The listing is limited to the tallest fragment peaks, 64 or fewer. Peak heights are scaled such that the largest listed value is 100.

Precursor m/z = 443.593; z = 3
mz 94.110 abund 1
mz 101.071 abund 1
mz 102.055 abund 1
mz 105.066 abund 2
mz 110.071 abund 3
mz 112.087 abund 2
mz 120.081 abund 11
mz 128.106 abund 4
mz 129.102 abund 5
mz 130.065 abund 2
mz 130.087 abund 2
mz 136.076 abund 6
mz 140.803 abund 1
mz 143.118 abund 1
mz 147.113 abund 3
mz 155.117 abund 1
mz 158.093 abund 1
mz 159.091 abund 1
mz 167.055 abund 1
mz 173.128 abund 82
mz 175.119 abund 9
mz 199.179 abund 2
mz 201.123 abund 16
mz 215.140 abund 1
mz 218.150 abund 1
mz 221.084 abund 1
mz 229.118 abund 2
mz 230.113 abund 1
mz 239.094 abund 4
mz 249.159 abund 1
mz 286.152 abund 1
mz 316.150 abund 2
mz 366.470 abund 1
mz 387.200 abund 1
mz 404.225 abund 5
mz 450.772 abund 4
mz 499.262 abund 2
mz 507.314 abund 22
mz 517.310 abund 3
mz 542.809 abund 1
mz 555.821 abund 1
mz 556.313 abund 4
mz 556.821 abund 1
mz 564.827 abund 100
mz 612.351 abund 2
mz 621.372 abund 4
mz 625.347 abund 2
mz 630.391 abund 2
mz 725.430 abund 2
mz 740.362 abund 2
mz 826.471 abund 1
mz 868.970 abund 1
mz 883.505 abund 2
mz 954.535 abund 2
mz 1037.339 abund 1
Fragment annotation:
y1 +R: 175.119
y3 +TQ: 404.225
y4 +I: 517.310
y5 +L: 630.391
y7++ +NR: 450.772
y8++ +L: 507.314
y9++ +D: 564.827
y10++ +I: 621.372
b2 +SI: 201.123
b3 +D: 316.150
y1-NH3: 158.093
y2-NH3: 286.152
y3-NH3: 387.200
y7-NH3: 883.505
y9-H2O++: 555.821
y9-NH3++: 556.313
a2: 173.128
int IT: 215.140
int ID: 229.118
int TQ: 230.113
int DLNR: 499.262
imm(Q): 101.071
imm(R-NH3): 112.087
Putative IDs:
  SIDLNRLITQR [firm]
PTMs: none
Matched intensity: 79%
Cleavages seen: 8 of 10
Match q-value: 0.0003
Observed mass: 1327.757 Da
Order not fixed by the main ion series: N5-R6, T9-Q10

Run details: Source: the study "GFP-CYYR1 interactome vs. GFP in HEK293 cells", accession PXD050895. The biological material was derived from Homo sapiens. Sample conditions: strain: HEK293; material: cell lysate; extract: GFP-Trap affinity pull-down. Digestion enzyme: trypsin. Spectra from Q Exactive HF-X, fragmentation method HCD.